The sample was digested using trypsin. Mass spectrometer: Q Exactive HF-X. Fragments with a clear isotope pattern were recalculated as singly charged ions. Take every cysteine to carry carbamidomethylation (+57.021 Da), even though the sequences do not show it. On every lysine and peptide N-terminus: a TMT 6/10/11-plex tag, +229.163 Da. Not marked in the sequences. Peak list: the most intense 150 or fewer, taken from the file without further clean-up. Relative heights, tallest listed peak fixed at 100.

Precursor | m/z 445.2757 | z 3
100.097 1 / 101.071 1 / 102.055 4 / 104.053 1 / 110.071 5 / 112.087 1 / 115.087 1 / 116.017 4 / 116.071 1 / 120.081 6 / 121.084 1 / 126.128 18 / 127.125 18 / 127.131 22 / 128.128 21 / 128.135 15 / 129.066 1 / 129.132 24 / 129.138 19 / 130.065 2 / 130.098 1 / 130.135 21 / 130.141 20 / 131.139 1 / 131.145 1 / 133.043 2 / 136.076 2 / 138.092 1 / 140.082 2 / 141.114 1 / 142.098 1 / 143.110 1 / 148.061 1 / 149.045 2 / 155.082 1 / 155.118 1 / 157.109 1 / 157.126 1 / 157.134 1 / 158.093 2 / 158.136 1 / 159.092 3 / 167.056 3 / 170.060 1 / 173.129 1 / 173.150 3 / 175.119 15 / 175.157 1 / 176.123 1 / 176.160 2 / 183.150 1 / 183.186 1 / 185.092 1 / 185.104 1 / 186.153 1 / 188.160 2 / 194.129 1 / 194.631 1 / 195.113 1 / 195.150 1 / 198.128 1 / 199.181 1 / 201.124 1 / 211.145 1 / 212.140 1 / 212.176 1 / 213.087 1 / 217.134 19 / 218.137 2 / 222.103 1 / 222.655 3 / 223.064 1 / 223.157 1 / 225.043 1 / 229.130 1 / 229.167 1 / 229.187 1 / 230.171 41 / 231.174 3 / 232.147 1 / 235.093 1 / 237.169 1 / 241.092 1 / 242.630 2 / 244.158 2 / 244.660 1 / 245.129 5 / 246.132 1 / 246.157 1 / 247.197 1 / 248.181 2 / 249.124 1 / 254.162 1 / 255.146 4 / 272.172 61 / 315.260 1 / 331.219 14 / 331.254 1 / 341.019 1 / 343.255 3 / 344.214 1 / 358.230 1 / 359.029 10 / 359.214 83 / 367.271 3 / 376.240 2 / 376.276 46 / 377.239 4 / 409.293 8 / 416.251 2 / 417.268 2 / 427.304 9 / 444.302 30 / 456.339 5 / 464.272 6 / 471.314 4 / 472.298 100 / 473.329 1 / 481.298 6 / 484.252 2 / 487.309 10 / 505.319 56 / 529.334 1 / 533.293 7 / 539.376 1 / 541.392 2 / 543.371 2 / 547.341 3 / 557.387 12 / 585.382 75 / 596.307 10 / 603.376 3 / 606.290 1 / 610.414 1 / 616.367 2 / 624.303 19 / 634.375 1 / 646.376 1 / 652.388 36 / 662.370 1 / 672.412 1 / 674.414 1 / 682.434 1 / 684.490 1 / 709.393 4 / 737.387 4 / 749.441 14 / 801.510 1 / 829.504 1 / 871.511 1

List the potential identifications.
EILPFEK
Confidence in the match: 99%

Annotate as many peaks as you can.
472.298 is b(2) | 359.214 is b(1) | 585.382 is b(3) | 505.319 is y(2) | 376.276 is y(1) | 230.171 is whole tag | 652.388 is y(3) | 129.132 is reporter ion | 127.131 is reporter ion | 130.135 is reporter ion | 128.128 is reporter ion | 130.141 is reporter ion | 129.138 is reporter ion | 217.134 is PF-28 internal | 127.125 is reporter ion | 126.128 is reporter ion | 128.135 is reporter ion | 331.219 is a(1) | 749.441 is y(4) | 557.387 is a(3) | 487.309 is y(2)-18 | 120.081 is immonium F | 245.129 is PF internal | 102.055 is immonium E | 231.174 is whole tag+i | 244.158 is y(2)-18^2 | 218.137 is PF-28 internal+i | 634.375 is y(3)-18 | 682.434 is b(4) | 131.145 is reporter ion | 131.139 is reporter ion | 121.084 is immonium F+i | 801.510 is a(5) | 244.660 is y(2)-18^2+i | 246.132 is PF internal+i | 183.150 is LP-28 internal | 829.504 is b(5) | 211.145 is LP internal

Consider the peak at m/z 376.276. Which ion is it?
m/z 376.276 is identified as y(1), representing the last residue (K), charge 1+.

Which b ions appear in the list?
b1, b2, b3, b4 and b5.

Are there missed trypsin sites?
Count: 0.

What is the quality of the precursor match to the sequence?
The error is -0.5 ppm, given a calculated m/z of 445.2759.